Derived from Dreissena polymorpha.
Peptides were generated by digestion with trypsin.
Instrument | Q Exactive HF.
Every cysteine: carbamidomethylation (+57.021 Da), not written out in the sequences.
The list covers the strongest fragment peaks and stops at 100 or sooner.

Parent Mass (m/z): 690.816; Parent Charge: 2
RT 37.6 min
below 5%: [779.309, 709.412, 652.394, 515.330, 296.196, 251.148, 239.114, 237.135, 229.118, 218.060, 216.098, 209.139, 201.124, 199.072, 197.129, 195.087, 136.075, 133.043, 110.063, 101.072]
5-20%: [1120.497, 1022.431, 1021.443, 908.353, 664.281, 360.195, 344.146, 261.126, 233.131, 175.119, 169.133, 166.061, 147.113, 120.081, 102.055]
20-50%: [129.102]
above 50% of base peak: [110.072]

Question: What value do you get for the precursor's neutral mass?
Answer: The calculation (m/z − 1.00728) × 2 returns 1379.617 Da.

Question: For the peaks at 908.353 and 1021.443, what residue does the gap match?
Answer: The gap comes to 113.090. The residue that fits is leucine or isoleucine (L/I), residue mass 113.084.

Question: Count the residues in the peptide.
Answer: Length: 11 residues.

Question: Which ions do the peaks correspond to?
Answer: 175.119 (y_1 +R) | 664.281 (y_5) | 779.309 (y_6 +D) | 908.353 (y_7 +E) | 1021.443 (y_8 +I) | 1120.497 (y_9 +V) | 261.126 (b_2 +M[+15.9949]L) | 360.195 (b_3 +V) | 197.129 (b_2-64) | 296.196 (b_3-64) | 233.131 (a_2) | 101.072 (Q immonium) | 102.055 (E immonium) | 133.043 (C(cam) immonium)

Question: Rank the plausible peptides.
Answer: M[+15.9949]LVIEDCQNSR
Match confidence: 99%

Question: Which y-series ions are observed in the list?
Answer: y1, y5, y6, y7, y8 and y9.

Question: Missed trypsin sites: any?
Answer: No, none.

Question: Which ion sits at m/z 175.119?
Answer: The ion y_1 accounts for m/z 175.119: the last residue (R), charge 1+.